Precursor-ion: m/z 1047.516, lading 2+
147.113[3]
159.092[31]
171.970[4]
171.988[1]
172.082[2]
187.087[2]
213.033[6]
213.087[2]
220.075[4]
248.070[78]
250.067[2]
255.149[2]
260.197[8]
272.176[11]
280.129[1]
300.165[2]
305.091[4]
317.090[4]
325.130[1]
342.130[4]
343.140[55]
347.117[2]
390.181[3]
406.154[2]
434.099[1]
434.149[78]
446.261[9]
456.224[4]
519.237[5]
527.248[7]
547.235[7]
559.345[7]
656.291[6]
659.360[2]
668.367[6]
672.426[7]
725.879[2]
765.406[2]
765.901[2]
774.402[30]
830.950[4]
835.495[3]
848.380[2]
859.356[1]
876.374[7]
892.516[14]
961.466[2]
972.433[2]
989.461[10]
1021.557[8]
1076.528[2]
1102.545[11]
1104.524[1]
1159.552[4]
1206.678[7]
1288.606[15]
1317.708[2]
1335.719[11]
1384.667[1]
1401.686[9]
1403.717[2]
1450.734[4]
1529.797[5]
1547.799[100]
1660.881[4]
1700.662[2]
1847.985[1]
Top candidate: SC(cam)WIPDEK(cam)EGYLLGEIK
How sure: highly likely, 90%
Modified residues: carbamidomethylation on C2 and carbamidomethylation on K8
Bonds covered: 14 of 16
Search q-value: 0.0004
Stretches of unproven order: S1-C2, G14-E15
Explained peaks:
- y1, 147.113
- imm W, 159.092
- PD internal, 213.087
- a2, 220.075
- b2, 248.070
- y2, 260.197
- PDE internal, 342.130
- C(cam)W internal, 347.117
- a3, 406.154
- b3, 434.149
- y4, 446.261
- a4, 519.237
- PDEK(cam) internal, 527.248
- b4, 547.235
- y5, 559.345
- PDEK(cam)E internal, 656.291
- y11-18^2+, 659.360
- y11^2+, 668.367
- y6, 672.426
- y12^2+, 725.879
- y13^2+, 774.402
- y14^2+, 830.950
- y7, 835.495
- y8, 892.516
- y9, 1021.557
- y10, 1206.678
- y11-18, 1317.708
- y11, 1335.719
- y12, 1450.734
- y13-18, 1529.797
- y13, 1547.799
- y14, 1660.881

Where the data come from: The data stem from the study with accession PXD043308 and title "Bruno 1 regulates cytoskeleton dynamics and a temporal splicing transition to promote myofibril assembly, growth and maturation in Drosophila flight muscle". Sample from Drosophila melanogaster. The sample: material: flight muscle. Proteins were cut into peptides with trypsin. The instrument was Q Exactive HF, and the fragmentation method was HCD.